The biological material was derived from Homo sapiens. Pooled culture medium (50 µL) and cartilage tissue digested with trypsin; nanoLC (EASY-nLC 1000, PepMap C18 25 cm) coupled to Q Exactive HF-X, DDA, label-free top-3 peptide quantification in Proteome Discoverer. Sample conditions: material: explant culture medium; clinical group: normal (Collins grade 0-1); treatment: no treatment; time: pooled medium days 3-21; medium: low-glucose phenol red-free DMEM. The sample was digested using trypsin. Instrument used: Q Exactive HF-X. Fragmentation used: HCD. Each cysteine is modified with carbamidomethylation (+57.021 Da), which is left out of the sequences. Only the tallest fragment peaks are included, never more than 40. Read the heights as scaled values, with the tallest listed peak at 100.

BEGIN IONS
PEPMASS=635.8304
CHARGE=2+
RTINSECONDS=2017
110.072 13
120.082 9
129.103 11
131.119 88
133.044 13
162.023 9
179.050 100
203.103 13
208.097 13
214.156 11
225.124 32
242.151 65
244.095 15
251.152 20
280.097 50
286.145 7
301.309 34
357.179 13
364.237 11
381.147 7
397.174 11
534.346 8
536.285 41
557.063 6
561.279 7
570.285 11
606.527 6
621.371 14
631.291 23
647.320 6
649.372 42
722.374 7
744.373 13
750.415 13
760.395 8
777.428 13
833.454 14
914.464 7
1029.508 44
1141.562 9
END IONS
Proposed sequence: LQDGLLHITTC (near certain)
Modified residues: only the fixed ones; Elemental formula: C54H91N15O18S; Theoretical neutral mass: 1269.6387 Da; Precursor error: +5.9 ppm; Intensity explained: 58%; Bonds covered: 8 of 10; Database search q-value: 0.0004; Taxon: Homo sapiens; Observed mass: 1269.646 Da; Residues whose order the peaks leave open: L1-Q2, G4-L5
Peaks accounted for:
* 179.050 = y1
* 280.097 = y2
* 381.147 = y3
* 631.291 = y5
* 744.373 = y6
* 1029.508 = y9
* 242.151 = b2
* 357.179 = b3
* 777.428 = b7
* 570.285 = y10-H2O^2
* 225.124 = b2-NH3
* 397.174 = b4-NH3
* 760.395 = b7-NH3
* 214.156 = a2
* 203.103 = internal TT
* 244.095 = internal QD
* 251.152 = internal LH
* 364.237 = internal LLH
* 110.072 = imm(H)
* 133.044 = imm(C(cam))